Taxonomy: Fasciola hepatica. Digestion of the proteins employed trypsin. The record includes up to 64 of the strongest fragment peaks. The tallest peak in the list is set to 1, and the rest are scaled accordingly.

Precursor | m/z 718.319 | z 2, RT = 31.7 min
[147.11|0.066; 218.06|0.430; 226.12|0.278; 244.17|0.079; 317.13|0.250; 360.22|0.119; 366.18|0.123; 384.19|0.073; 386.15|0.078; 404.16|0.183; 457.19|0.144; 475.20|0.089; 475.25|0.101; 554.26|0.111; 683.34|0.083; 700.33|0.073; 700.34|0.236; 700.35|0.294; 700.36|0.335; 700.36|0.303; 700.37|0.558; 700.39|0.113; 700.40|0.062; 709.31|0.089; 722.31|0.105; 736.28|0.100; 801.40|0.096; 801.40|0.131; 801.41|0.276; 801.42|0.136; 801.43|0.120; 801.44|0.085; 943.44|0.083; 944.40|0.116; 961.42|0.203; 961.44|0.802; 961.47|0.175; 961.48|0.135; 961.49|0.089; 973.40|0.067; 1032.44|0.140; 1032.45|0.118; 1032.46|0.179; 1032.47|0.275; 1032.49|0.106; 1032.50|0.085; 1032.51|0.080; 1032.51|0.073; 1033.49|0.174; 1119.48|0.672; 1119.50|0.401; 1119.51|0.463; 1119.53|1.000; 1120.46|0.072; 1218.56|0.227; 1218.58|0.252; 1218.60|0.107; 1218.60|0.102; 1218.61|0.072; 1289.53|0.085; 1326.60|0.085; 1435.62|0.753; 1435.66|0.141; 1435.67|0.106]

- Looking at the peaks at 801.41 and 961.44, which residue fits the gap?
  It works out to 160.03, which fits cysteine (C) with carbamidomethylation (residue mass 160.03).

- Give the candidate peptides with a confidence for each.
  GC[Carbamidomethyl]VSAC[Carbamidomethyl]TPQDNVK
Match probability: 99%
Lower-ranked matches: none in contention

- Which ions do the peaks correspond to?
  y8 = 961.44, y10 = 1119.51, b2 = 218.06, y6 = 700.36, y7 = 801.41, y9 = 1032.47, y11 = 1218.58, b3 = 317.13, b4 = 404.16, b5-H2O = 457.19, y3 = 360.22, int PQDNV = 554.26, y4 = 475.25, b7 = 736.28, b5 = 475.20, precursor-H2O²⁺ = 709.31, b12 = 1289.53, y6-NH3 = 683.34, y8-H2O = 943.44, b4-H2O = 386.15, y1 = 147.11

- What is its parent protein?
  CD59-like protein (D915_008863, A0A4E0R229), residues 65 to 77.

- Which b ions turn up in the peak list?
  b2, b3, b4, b5, b7 and b12.